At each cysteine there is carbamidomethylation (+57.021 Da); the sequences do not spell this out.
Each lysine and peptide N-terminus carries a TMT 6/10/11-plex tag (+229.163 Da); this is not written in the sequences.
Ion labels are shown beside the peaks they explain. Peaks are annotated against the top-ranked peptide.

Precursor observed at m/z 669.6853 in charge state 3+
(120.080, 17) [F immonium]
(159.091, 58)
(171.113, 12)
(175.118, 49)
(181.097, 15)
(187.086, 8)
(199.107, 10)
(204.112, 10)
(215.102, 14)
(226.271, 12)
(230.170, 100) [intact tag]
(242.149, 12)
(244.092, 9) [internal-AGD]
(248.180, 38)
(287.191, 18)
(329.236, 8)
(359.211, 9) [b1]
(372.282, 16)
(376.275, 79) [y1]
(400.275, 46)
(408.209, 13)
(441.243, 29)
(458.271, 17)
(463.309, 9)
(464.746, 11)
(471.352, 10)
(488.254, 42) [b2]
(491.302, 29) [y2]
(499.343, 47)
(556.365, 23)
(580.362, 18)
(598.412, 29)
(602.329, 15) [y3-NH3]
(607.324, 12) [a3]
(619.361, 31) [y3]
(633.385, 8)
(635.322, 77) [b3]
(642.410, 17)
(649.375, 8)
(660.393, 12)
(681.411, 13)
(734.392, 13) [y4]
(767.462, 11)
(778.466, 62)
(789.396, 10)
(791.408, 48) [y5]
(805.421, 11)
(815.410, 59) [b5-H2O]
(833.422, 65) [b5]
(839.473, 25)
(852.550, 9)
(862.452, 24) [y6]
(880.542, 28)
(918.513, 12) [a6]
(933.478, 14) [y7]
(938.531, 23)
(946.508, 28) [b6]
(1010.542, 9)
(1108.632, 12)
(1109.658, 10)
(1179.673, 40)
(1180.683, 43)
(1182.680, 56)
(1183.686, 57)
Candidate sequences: {"EEFPTLQAAGDQDK": "very high"}
PTMs: only the fixed ones; Formula: C82[13C]8H141N19[15N]2O30; Monoisotopic mass: 2006.0362 Da; Precursor mass error: -1.1 ppm; Backbone bonds with an ion: 12 of 13; Residues whose order the peaks leave open: P4-T5

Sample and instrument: Sample from Homo sapiens. Sample conditions: strain: SaOS-2; material: osteosarcoma cells; tmt mix: MST4 overexpression and empty vector control, three replicates each. The protease here was trypsin. Instrument: Orbitrap Fusion (fragmentation by HCD).